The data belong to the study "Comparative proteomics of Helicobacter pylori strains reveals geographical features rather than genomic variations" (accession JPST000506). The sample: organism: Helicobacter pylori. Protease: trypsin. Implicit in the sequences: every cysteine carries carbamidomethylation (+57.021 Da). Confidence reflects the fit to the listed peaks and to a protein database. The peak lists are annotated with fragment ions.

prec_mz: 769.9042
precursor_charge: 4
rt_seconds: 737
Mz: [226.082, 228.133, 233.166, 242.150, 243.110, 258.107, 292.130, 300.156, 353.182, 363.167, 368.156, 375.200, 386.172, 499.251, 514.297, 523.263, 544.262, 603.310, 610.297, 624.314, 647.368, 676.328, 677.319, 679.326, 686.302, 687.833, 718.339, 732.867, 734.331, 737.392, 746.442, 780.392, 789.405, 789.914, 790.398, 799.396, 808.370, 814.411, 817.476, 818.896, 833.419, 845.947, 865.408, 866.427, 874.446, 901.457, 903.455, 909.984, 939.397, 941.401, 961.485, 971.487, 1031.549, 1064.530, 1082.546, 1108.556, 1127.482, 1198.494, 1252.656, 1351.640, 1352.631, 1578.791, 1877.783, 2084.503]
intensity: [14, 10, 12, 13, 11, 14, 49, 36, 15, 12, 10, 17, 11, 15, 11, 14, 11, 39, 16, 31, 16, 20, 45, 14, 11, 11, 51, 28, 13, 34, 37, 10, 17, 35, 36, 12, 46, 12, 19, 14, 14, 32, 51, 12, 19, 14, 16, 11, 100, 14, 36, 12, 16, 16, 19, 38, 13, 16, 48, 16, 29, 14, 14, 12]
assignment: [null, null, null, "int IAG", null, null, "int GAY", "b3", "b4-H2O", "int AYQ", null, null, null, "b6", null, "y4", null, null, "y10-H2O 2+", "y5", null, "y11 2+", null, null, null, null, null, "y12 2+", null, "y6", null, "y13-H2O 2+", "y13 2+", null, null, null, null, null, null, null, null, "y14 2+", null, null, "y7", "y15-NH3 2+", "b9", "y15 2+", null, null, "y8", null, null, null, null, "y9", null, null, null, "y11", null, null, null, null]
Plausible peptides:
#1 ADIAGAYQIINQQLLLNEFSHLTYANR (0.99)
Elemental formula: C138H214N38O42 | Calculated mass: 3075.5778 Da | Bonds covered: 14 of 26 | Observed mass: 3075.588 Da | Order not shown by the fragments: A1-I3, A4-A6, Y7-I9, I10-Q12, N17-E18, Y24-R27